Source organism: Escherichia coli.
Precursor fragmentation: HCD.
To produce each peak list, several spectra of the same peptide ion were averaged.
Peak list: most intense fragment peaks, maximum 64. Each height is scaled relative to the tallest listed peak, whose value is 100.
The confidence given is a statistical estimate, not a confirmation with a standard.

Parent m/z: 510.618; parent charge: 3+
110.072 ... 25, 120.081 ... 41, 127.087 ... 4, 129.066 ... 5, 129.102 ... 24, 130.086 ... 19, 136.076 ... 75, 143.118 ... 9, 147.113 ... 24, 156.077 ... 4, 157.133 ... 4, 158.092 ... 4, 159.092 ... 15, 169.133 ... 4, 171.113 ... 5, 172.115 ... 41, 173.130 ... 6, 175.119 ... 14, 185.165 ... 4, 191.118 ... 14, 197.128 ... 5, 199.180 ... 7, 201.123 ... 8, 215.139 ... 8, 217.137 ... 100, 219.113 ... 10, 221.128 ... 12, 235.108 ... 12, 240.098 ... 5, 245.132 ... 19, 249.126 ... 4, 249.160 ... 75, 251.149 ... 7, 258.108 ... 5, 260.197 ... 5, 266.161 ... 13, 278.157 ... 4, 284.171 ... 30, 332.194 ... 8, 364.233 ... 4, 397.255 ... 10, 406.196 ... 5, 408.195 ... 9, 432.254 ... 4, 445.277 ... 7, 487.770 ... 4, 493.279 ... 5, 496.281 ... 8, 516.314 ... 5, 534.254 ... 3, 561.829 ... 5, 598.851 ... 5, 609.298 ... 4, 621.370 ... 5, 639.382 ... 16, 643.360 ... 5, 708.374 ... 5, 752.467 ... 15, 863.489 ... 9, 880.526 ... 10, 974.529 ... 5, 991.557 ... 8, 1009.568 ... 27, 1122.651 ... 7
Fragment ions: 110.072 = imm H, 129.102 = y1-H2O, 130.086 = y1-NH3, 136.076 = imm Y, 147.113 = y1, 217.137 = a2, 240.098 = internal-EQ-H2O, 245.132 = b2, 251.149 = internal-IH, 258.108 = internal-EQ, 266.161 = y2-H2O, 284.171 = y2, 364.233 = internal-LIH, 397.255 = y3, 406.196 = internal-YIE, 408.195 = b3, 432.254 = y7-NH3++, 493.279 = internal-ELIH, 496.281 = y8-H2O++, 534.254 = internal-YIEQ, 561.829 = y9++, 621.370 = y5-H2O, 639.382 = y5, 643.360 = y10++, 752.467 = y6, 880.526 = y7, 991.557 = y8-H2O, 1009.568 = y8, 1122.651 = y9
Possible identities: {"MIYIEQLELIHK": 0.99}
Modified residues: none
Monoisotopic mass: 1528.8323 Da
Explained intensity: 57%